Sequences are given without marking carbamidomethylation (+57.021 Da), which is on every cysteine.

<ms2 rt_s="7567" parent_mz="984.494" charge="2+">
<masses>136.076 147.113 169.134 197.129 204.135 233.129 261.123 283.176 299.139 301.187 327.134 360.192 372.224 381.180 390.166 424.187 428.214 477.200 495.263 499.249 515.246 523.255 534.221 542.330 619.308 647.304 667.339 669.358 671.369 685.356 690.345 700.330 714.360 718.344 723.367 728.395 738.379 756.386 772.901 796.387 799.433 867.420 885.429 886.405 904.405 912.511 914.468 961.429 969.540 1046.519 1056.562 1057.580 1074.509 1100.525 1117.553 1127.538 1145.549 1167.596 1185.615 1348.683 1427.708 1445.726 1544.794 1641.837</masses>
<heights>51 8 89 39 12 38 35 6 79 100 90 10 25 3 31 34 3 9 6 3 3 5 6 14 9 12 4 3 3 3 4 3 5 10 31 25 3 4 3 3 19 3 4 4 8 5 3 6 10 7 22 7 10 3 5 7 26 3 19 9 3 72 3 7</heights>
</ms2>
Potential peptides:
#1 YYPVPYESGLAGEGLAPGK (99%)
PTMs: none
Formula: C92H134N20O28
Calculated monoisotopic mass: 1966.9676 Da
Explained intensity: 86%
Backbone bonds with an ion: 16 of 18
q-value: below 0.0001
Source protein: 32 kDa GBP (lec-2, Q20684)
Location: 1112-1130
Neutral mass: 1966.973 Da
Assigned peaks: 136.08: immonium Y, 147.11: y1, 169.13: int(PV-CO), 197.13: int(PV), 204.14: y2, 233.13: int(YP-CO), 261.12: int(YP), 283.18: y3-H2O, 299.14: a2, 301.19: y3, 327.13: b2, 360.19: int(YPV), 372.22: y4, 390.17: int(PYE), 424.19: b3, 477.20: int(PYES), 495.26: a4, 523.26: b4, 534.22: int(PYESG), 542.33: y6, 647.30: int(PYESGL), 671.37: y7, 714.36: y15-H2O(2+), 723.37: y15(2+), 728.40: y8, 772.90: y16(2+), 799.43: y9, 912.51: y10, 969.54: y11, 1056.56: y12, 1167.60: y13-H2O, 1185.62: y13, 1348.68: y14, 1427.71: y15-H2O, 1445.73: y15, 1544.79: y16, 1641.84: y17

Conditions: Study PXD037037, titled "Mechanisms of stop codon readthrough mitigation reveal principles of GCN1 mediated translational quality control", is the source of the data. Species in the dataset: Caenorhabditis elegans and Homo sapiens. The peptides result from digestion with trypsin. Measured on Q Exactive HF (HCD).